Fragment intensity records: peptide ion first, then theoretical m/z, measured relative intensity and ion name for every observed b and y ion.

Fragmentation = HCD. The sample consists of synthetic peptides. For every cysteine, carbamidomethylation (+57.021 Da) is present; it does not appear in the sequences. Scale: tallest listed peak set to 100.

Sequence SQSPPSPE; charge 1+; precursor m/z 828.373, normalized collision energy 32
m/z = 216.098; ab = 3; assignment = b(2)
m/z = 245.113; ab = 13; assignment = y(2)
m/z = 303.130; ab = 2; assignment = b(3)
m/z = 332.145; ab = 2; assignment = y(3)
m/z = 400.183; ab = 2; assignment = b(4)
m/z = 429.198; ab = 8; assignment = y(4)
m/z = 497.235; ab = 2; assignment = b(5)
m/z = 526.251; ab = 100; assignment = y(5)
m/z = 584.267; ab = 5; assignment = b(6)
m/z = 613.283; ab = 12; assignment = y(6)

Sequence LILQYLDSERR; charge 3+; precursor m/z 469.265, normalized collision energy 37
m/z = 166.114; ab = 8; assignment = y(2)²⁺
m/z = 175.119; ab = 54; assignment = y(1)
m/z = 227.175; ab = 30; assignment = b(2)
m/z = 274.151; ab = 49; assignment = y(4)²⁺
m/z = 331.220; ab = 22; assignment = y(2)
m/z = 331.664; ab = 6; assignment = y(5)²⁺
m/z = 388.206; ab = 11; assignment = y(6)²⁺
m/z = 460.263; ab = 1; assignment = y(3)
m/z = 469.738; ab = 38; assignment = y(7)²⁺
m/z = 533.767; ab = 33; assignment = y(8)²⁺
m/z = 547.295; ab = 21; assignment = y(4)
m/z = 590.309; ab = 100; assignment = y(9)²⁺
m/z = 646.852; ab = 16; assignment = y(10)²⁺
m/z = 662.322; ab = 8; assignment = y(5)
m/z = 775.406; ab = 7; assignment = y(6)
m/z = 938.469; ab = 7; assignment = y(7)

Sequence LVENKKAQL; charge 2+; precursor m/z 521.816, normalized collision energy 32
m/z = 213.160; ab = 65; assignment = b(2)
m/z = 342.202; ab = 11; assignment = b(3)
m/z = 415.740; ab = 39; assignment = y(7)²⁺
m/z = 459.293; ab = 29; assignment = y(4)
m/z = 465.274; ab = 88; assignment = y(8)²⁺
m/z = 701.430; ab = 37; assignment = y(6)
m/z = 830.473; ab = 100; assignment = y(7)
m/z = 929.541; ab = 16; assignment = y(8)

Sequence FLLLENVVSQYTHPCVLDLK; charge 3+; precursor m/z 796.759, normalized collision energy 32
m/z = 147.113; ab = 17; assignment = y(1)
m/z = 260.197; ab = 43; assignment = y(2)
m/z = 261.160; ab = 100; assignment = b(2)
m/z = 374.244; ab = 38; assignment = b(3)
m/z = 375.224; ab = 11; assignment = y(3)
m/z = 487.328; ab = 3; assignment = b(4)
m/z = 488.308; ab = 9; assignment = y(4)
m/z = 491.263; ab = 4; assignment = y(8)²⁺
m/z = 587.376; ab = 3; assignment = y(5)
m/z = 687.348; ab = 3; assignment = y(11)²⁺
m/z = 730.864; ab = 21; assignment = y(12)²⁺
m/z = 747.407; ab = 4; assignment = y(6)
m/z = 780.398; ab = 33; assignment = y(13)²⁺
m/z = 829.482; ab = 3; assignment = b(7)
m/z = 829.932; ab = 10; assignment = y(14)²⁺
m/z = 844.460; ab = 72; assignment = y(7)
m/z = 886.954; ab = 16; assignment = y(15)²⁺
m/z = 951.475; ab = 22; assignment = y(16)²⁺
m/z = 981.519; ab = 19; assignment = y(8)
m/z = 1008.017; ab = 16; assignment = y(17)²⁺
m/z = 1064.559; ab = 14; assignment = y(18)²⁺
m/z = 1065.040; ab = 6; assignment = b(18)²⁺
m/z = 1082.566; ab = 18; assignment = y(9)
m/z = 1245.630; ab = 15; assignment = y(10)
m/z = 1373.688; ab = 6; assignment = y(11)
m/z = 1460.720; ab = 31; assignment = y(12)
m/z = 1559.789; ab = 15; assignment = y(13)

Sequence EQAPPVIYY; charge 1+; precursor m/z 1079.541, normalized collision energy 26
m/z = 622.320; ab = 12; assignment = b(6)
m/z = 654.350; ab = 3; assignment = y(5)
m/z = 735.404; ab = 41; assignment = b(7)
m/z = 751.403; ab = 100; assignment = y(6)
m/z = 822.440; ab = 10; assignment = y(7)
m/z = 898.467; ab = 12; assignment = b(8)

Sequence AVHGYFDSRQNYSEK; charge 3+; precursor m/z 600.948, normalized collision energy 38
m/z = 147.113; ab = 79; assignment = y(1)
m/z = 171.113; ab = 8; assignment = b(2)
m/z = 276.155; ab = 21; assignment = y(2)
m/z = 308.172; ab = 49; assignment = b(3)
m/z = 363.187; ab = 29; assignment = y(3)
m/z = 365.193; ab = 15; assignment = b(4)
m/z = 506.246; ab = 100; assignment = y(8)²⁺
m/z = 517.246; ab = 2; assignment = b(9)²⁺
m/z = 526.251; ab = 9; assignment = y(4)
m/z = 528.257; ab = 9; assignment = b(5)
m/z = 563.760; ab = 4; assignment = y(9)²⁺
m/z = 581.275; ab = 2; assignment = b(10)²⁺
m/z = 637.294; ab = 11; assignment = y(10)²⁺
m/z = 638.297; ab = 14; assignment = b(11)²⁺
m/z = 640.294; ab = 6; assignment = y(5)
m/z = 675.325; ab = 2; assignment = b(6)
m/z = 718.826; ab = 9; assignment = y(11)²⁺
m/z = 719.829; ab = 4; assignment = b(12)²⁺
m/z = 747.336; ab = 53; assignment = y(12)²⁺
m/z = 768.352; ab = 4; assignment = y(6)
m/z = 790.352; ab = 8; assignment = b(7)
m/z = 815.866; ab = 13; assignment = y(13)²⁺
m/z = 1011.485; ab = 15; assignment = y(8)
m/z = 1126.512; ab = 8; assignment = y(9)
m/z = 1273.581; ab = 11; assignment = y(10)
m/z = 1436.644; ab = 4; assignment = y(11)
m/z = 1493.666; ab = 8; assignment = y(12)

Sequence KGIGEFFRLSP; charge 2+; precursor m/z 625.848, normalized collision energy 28
m/z = 116.071; ab = 23; assignment = y(1)
m/z = 186.124; ab = 13; assignment = b(2)
m/z = 203.103; ab = 11; assignment = y(2)
m/z = 299.208; ab = 25; assignment = b(3)
m/z = 356.229; ab = 7; assignment = b(4)
m/z = 468.259; ab = 14; assignment = b(8)²⁺
m/z = 472.288; ab = 8; assignment = y(4)
m/z = 485.272; ab = 12; assignment = b(5)
m/z = 524.801; ab = 13; assignment = b(9)²⁺
m/z = 533.290; ab = 1; assignment = y(9)²⁺
m/z = 568.317; ab = 100; assignment = b(10)²⁺
m/z = 619.356; ab = 15; assignment = y(5)
m/z = 632.340; ab = 7; assignment = b(6)
m/z = 766.425; ab = 24; assignment = y(6)
m/z = 779.409; ab = 4; assignment = b(7)
m/z = 895.467; ab = 11; assignment = y(7)
m/z = 935.510; ab = 3; assignment = b(8)
m/z = 952.489; ab = 59; assignment = y(8)
m/z = 1048.594; ab = 3; assignment = b(9)
m/z = 1065.573; ab = 21; assignment = y(9)
m/z = 1122.594; ab = 71; assignment = y(10)
m/z = 1135.626; ab = 7; assignment = b(10)

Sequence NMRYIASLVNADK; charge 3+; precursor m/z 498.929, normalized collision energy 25
m/z = 147.113; ab = 5; assignment = y(1)
m/z = 246.091; ab = 2; assignment = b(2)
m/z = 262.140; ab = 5; assignment = y(2)
m/z = 273.648; ab = 8; assignment = y(5)²⁺
m/z = 283.131; ab = 4; assignment = b(4)²⁺
m/z = 330.190; ab = 5; assignment = y(6)²⁺
m/z = 333.177; ab = 8; assignment = y(3)
m/z = 339.673; ab = 7; assignment = b(5)²⁺
m/z = 373.706; ab = 9; assignment = y(7)²⁺
m/z = 375.192; ab = 7; assignment = b(6)²⁺
m/z = 402.192; ab = 2; assignment = b(3)
m/z = 418.708; ab = 5; assignment = b(7)²⁺
m/z = 447.220; ab = 47; assignment = y(4)
m/z = 546.288; ab = 100; assignment = y(5)
m/z = 547.298; ab = 22; assignment = y(10)²⁺
m/z = 565.255; ab = 24; assignment = b(4)
m/z = 617.324; ab = 7; assignment = b(11)²⁺
m/z = 625.349; ab = 16; assignment = y(11)²⁺
m/z = 659.372; ab = 30; assignment = y(6)
m/z = 678.339; ab = 36; assignment = b(5)
m/z = 690.869; ab = 12; assignment = y(12)²⁺
m/z = 746.404; ab = 69; assignment = y(7)
m/z = 749.376; ab = 33; assignment = b(6)
m/z = 817.441; ab = 34; assignment = y(8)
m/z = 836.408; ab = 34; assignment = b(7)
m/z = 949.492; ab = 15; assignment = b(8)

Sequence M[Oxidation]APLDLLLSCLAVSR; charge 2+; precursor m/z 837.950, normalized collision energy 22
m/z = 219.080; ab = 17; assignment = b(2)
m/z = 262.151; ab = 20; assignment = y(2)
m/z = 361.219; ab = 13; assignment = y(3)
m/z = 429.217; ab = 6; assignment = b(4)
m/z = 432.257; ab = 16; assignment = y(4)
m/z = 544.244; ab = 14; assignment = b(5)
m/z = 545.341; ab = 13; assignment = y(5)
m/z = 657.328; ab = 16; assignment = b(6)
m/z = 705.371; ab = 21; assignment = y(6)
m/z = 728.913; ab = 100; assignment = y(13)²⁺
m/z = 770.412; ab = 14; assignment = b(7)
m/z = 792.403; ab = 44; assignment = y(7)
m/z = 883.496; ab = 21; assignment = b(8)
m/z = 905.487; ab = 33; assignment = y(8)
m/z = 970.528; ab = 10; assignment = b(9)
m/z = 1018.571; ab = 28; assignment = y(9)
m/z = 1131.655; ab = 9; assignment = y(10)
m/z = 1243.642; ab = 7; assignment = b(11)
m/z = 1246.682; ab = 16; assignment = y(11)
m/z = 1413.748; ab = 7; assignment = b(13)
m/z = 1456.819; ab = 29; assignment = y(13)

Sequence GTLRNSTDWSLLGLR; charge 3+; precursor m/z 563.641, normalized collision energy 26
m/z = 159.076; ab = 3; assignment = b(2)
m/z = 175.119; ab = 8; assignment = y(1)
m/z = 229.658; ab = 3; assignment = y(4)²⁺
m/z = 286.200; ab = 6; assignment = y(5)²⁺
m/z = 288.203; ab = 5; assignment = y(2)
m/z = 329.716; ab = 2; assignment = y(6)²⁺
m/z = 345.224; ab = 87; assignment = y(3)
m/z = 422.756; ab = 9; assignment = y(7)²⁺
m/z = 423.209; ab = 8; assignment = b(8)²⁺
m/z = 428.262; ab = 3; assignment = b(4)
m/z = 458.309; ab = 100; assignment = y(4)
m/z = 516.249; ab = 13; assignment = b(9)²⁺
m/z = 559.765; ab = 17; assignment = b(10)²⁺
m/z = 571.393; ab = 62; assignment = y(5)
m/z = 616.307; ab = 6; assignment = b(11)²⁺
m/z = 629.337; ab = 6; assignment = b(6)
m/z = 658.425; ab = 81; assignment = y(6)
m/z = 672.849; ab = 3; assignment = b(12)²⁺
m/z = 709.381; ab = 7; assignment = y(12)²⁺
m/z = 730.384; ab = 11; assignment = b(7)
m/z = 765.923; ab = 11; assignment = y(13)²⁺
m/z = 844.504; ab = 19; assignment = y(7)
m/z = 845.411; ab = 60; assignment = b(8)
m/z = 959.531; ab = 13; assignment = y(8)
m/z = 1031.490; ab = 10; assignment = b(9)
m/z = 1118.522; ab = 15; assignment = b(10)
m/z = 1231.607; ab = 7; assignment = b(11)

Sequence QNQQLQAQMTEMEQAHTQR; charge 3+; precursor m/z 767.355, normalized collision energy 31
m/z = 175.119; ab = 31; assignment = y(1)
m/z = 243.109; ab = 41; assignment = b(2)
m/z = 271.146; ab = 9; assignment = y(4)²⁺
m/z = 303.178; ab = 25; assignment = y(2)
m/z = 371.167; ab = 59; assignment = b(3)
m/z = 404.225; ab = 59; assignment = y(3)
m/z = 499.226; ab = 19; assignment = b(4)
m/z = 500.735; ab = 19; assignment = y(8)²⁺
m/z = 541.284; ab = 94; assignment = y(4)
m/z = 565.256; ab = 6; assignment = y(9)²⁺
m/z = 612.310; ab = 75; assignment = b(5)
m/z = 615.780; ab = 34; assignment = y(10)²⁺
m/z = 681.300; ab = 41; assignment = y(11)²⁺
m/z = 740.369; ab = 100; assignment = b(6)
m/z = 745.330; ab = 31; assignment = y(12)²⁺
m/z = 869.422; ab = 81; assignment = y(7)
m/z = 901.420; ab = 44; assignment = y(15)²⁺
m/z = 965.449; ab = 9; assignment = y(16)²⁺
m/z = 1000.463; ab = 88; assignment = y(8)
m/z = 1129.505; ab = 66; assignment = y(9)
m/z = 1230.553; ab = 66; assignment = y(10)
m/z = 1361.594; ab = 53; assignment = y(11)
m/z = 1489.652; ab = 9; assignment = y(12)
m/z = 1560.678; ab = 16; assignment = b(13)